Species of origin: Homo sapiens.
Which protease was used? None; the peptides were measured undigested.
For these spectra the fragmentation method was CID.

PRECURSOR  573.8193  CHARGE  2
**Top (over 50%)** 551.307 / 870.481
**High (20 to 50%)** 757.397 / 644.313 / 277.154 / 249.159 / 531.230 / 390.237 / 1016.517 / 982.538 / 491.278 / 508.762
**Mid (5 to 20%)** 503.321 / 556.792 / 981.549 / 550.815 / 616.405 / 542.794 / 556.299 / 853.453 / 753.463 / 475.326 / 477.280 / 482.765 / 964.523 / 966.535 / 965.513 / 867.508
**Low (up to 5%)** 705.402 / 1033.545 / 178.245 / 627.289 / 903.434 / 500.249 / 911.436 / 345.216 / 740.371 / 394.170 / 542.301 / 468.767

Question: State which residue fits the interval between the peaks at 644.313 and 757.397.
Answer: The peaks are 113.084 apart, matching leucine or isoleucine (L/I) with residue mass 113.084.

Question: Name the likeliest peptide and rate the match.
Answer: IYLLIHNNF
Certainty: secure, 99%

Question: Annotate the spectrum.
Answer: 249.159 is a2 | 277.154 is b2 | 390.237 is b3 | 394.170 is y3 | 475.326 is a4 | 482.765 is b8-NH3++ | 491.278 is b8++ | 503.321 is b4 | 508.762 is y8-NH3++ | 531.230 is y4 | 616.405 is b5 | 627.289 is y5-NH3 | 644.313 is y5 | 740.371 is y6-NH3 | 753.463 is b6 | 757.397 is y6 | 853.453 is y7-NH3 | 867.508 is b7 | 870.481 is y7 | 964.523 is b8-NH3 | 981.549 is b8 | 1016.517 is y8-NH3 | 1033.545 is y8

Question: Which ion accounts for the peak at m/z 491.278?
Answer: That's b8++ at m/z 491.278, in other words the first 8 residues (IYLLIHNN), charge 2+.

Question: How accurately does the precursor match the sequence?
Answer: Calc. m/z 573.8189, error +0.6 ppm.

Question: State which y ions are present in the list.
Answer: y3, y4, y5, y6, y7 and y8.